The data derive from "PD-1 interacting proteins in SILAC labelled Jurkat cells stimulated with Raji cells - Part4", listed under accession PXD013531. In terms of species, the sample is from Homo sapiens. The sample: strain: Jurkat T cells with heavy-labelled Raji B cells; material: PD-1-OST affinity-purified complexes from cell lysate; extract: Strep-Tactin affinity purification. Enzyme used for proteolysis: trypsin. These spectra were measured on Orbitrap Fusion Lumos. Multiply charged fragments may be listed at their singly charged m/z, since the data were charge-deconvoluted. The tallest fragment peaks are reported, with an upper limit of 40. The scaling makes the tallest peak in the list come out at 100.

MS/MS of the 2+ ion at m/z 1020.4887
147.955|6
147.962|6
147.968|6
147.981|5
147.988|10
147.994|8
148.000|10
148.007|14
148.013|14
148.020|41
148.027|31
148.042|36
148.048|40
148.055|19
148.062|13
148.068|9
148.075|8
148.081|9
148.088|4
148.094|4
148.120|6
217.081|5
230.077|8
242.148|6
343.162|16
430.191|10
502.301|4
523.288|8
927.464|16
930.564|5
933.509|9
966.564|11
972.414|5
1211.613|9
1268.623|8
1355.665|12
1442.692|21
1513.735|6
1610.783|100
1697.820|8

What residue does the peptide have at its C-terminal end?
Arginine, written R.

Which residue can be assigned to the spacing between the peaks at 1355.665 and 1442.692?
The distance between the peaks is 87.027, which fits the residue mass of serine (S), 87.032.

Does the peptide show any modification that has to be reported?
Yes, namely a heavy SILAC label on R19.

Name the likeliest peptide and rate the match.
NDLSPASSGNAVYDFFIGR(+10.01)
P(correct): 0.99

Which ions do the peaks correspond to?
b_2 (230.08), y_2 (242.15), b_3 (343.16), b_4 (430.19), y_4 (502.30), y_7 (927.46), y_10 (1211.61), y_11 (1268.62), y_12 (1355.67), y_13 (1442.69), y_14 (1513.74), y_15 (1610.78), y_16 (1697.82)

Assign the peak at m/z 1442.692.
Peak m/z 1442.692 -> y_13: the last 13 residues (SSGNAVYDFFIGR), charge 1+.